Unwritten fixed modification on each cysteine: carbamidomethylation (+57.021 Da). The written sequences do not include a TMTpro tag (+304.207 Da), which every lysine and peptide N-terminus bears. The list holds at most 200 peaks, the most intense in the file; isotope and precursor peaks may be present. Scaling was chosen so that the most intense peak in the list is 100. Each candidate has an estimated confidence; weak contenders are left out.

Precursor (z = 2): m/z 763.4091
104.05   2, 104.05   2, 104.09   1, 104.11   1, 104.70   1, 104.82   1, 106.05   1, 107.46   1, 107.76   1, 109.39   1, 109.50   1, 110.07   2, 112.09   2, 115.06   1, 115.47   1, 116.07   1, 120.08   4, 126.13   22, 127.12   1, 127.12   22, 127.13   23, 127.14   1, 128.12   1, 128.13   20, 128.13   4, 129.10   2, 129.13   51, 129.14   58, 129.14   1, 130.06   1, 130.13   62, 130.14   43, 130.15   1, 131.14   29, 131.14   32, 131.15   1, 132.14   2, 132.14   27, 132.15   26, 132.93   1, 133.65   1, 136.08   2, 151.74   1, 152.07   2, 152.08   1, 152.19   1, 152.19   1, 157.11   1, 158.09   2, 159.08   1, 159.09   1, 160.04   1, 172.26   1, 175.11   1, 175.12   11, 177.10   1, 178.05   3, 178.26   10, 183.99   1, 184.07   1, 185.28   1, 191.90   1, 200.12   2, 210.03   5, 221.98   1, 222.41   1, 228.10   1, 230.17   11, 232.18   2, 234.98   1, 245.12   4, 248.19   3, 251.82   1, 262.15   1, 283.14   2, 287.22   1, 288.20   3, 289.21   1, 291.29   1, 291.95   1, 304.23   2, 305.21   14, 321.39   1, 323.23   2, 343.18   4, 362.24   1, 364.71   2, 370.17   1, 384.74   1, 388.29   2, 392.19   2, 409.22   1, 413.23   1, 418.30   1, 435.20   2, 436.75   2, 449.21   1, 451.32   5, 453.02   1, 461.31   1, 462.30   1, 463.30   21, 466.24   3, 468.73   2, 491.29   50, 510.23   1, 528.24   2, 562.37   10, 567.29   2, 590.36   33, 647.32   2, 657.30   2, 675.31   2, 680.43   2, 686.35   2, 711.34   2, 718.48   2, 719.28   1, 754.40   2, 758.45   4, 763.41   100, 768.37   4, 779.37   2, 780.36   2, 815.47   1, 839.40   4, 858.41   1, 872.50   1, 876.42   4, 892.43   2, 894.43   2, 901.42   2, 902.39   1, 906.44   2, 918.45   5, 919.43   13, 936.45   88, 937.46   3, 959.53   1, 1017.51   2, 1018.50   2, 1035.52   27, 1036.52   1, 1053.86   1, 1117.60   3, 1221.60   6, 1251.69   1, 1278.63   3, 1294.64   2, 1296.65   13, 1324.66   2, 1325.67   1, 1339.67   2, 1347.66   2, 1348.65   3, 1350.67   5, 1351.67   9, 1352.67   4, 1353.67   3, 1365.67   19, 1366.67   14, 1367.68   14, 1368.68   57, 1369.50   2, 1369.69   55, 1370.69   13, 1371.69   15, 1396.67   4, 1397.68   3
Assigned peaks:
175.12  y1 +R
262.15  y2 +S
409.22  y3 +F
466.24  y4 +G
567.29  y5 +T
711.34  y7 +GS
768.37  y8 +G
839.40  y9 +A
936.45  y10 +P
468.73  y10^2+
1035.52  y11 +V
491.29  b1 +W
590.36  b2 +V
758.45  b4 +PA
872.50  b6 +GG
959.53  b7 +S
1117.60  b9 +TG
157.11  y1-H2O
158.09  y1-NH3
245.12  y2-NH3
392.19  y3-NH3
449.21  y4-NH3
918.45  y10-H2O
919.43  y10-NH3
1017.51  y11-H2O
1018.50  y11-NH3
463.30  a1
562.37  a2
754.40  p-H2O^2+
763.41  p^2+
159.08  int TG
283.14  int PAGG
370.17  int PAGGS
112.09  Imm-R-NH3
120.08  Imm-F
159.09  Imm-W
305.21  tag ion
126.13  tag reporter
127.12  tag reporter
127.12  tag reporter
127.13  tag reporter
127.14  tag reporter
128.12  tag reporter
128.13  tag reporter
128.13  tag reporter
129.13  tag reporter
129.14  tag reporter
129.14  tag reporter
130.13  tag reporter
130.14  tag reporter
130.15  tag reporter
131.14  tag reporter
131.14  tag reporter
131.15  tag reporter
132.14  tag reporter
132.14  tag reporter
132.15  tag reporter
937.46  y10 iso1
Candidate sequences:
1. WVPAGGSTGFSR - very high
Mods: only the fixed ones; Elemental formula: C63[13C]7H105N17[15N]2O19; Precursor mass error: +1.8 ppm; Cleavages seen: 11 of 11; Protein's organism: Mus musculus; Precursor neutral mass: 1524.804 Da; Order taken from the database: none

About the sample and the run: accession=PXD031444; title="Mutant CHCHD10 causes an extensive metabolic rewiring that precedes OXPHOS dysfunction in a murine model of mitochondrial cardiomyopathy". Organism: Mus musculus. Sample details: material: heart. Digestion enzyme: trypsin. Instrument: Orbitrap Fusion Lumos (fragmentation by HCD).